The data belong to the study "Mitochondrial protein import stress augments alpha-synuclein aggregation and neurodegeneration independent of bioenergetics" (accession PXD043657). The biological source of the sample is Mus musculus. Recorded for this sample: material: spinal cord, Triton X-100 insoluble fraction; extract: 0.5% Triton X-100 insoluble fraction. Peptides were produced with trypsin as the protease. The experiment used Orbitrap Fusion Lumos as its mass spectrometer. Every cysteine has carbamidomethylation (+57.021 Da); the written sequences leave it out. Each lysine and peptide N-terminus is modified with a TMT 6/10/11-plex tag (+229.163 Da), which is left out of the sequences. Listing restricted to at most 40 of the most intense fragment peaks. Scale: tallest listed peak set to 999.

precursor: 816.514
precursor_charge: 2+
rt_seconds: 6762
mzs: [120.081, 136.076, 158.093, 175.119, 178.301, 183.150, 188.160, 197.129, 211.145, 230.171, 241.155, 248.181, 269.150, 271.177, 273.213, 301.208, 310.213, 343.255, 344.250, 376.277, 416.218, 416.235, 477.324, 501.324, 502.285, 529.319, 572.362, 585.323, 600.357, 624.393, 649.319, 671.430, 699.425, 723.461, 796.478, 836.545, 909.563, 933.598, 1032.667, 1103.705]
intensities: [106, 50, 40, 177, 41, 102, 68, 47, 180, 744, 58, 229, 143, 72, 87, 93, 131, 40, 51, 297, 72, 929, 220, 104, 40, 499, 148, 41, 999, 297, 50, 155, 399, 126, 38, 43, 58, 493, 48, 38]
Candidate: ADIAVPLVFTK
Probability correct: 0.99
Chemical formula: C72[13C]8H132N14[15N]2O19
Cleavages seen: 10 of 10
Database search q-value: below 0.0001
Protein: Microtubule-associated protein 6 (Map6, Q7TSJ2)
Precursor neutral mass: 1631.013 Da
Stretches of unproven order: none
Peak annotations:
y1: 376.277
y2: 477.324
y3: 624.393
y4: 723.461
y5: 836.545
y6: 933.598
y7: 1032.667
y8: 1103.705
b1: 301.208
b2: 416.235
b3: 529.319
b4: 600.357
b5: 699.425
b6: 796.478
b7: 909.563
a1: 273.213
a3: 501.324
a4: 572.362
a5: 671.430
internal PL-CO: 183.150
internal VP: 197.129
internal PL: 211.145
internal VPL: 310.213
imm F: 120.081
whole tag: 230.171